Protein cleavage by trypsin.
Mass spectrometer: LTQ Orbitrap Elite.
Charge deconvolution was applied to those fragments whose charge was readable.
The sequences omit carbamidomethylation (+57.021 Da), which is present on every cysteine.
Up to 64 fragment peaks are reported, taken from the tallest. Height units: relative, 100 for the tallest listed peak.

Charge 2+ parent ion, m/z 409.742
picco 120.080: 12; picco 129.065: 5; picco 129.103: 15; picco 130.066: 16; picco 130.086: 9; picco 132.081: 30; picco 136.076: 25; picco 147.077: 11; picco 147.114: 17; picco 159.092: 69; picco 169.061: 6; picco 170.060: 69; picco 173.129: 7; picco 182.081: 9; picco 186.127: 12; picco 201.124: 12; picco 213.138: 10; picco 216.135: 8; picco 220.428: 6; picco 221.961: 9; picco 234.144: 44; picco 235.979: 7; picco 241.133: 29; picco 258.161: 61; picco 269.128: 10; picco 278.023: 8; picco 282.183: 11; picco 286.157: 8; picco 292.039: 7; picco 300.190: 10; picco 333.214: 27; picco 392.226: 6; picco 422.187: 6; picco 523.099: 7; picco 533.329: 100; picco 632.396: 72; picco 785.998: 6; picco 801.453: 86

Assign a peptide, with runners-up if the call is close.
WVSLVSK [very high]

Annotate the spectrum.
147.114 y1
234.144 y2
333.214 y3
533.329 y5
632.396 y6
286.157 b2
129.103 y1-H2O
130.086 y1-NH3
216.135 y2-H2O
258.161 a2
173.129 internal SL-CO
201.124 internal SL
282.183 internal VSL-H2O
300.190 internal VSL
159.092 immonium W

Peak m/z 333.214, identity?
It is y3 at m/z 333.214: the last 3 residues (VSK), charge 1+.

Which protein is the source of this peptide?
Pre-mRNA-splicing factor SPF27 (BCAS2, O75934), residues 185 to 191.

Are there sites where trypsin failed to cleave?
Count: 0.

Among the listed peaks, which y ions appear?
y1, y2, y3, y5 and y6.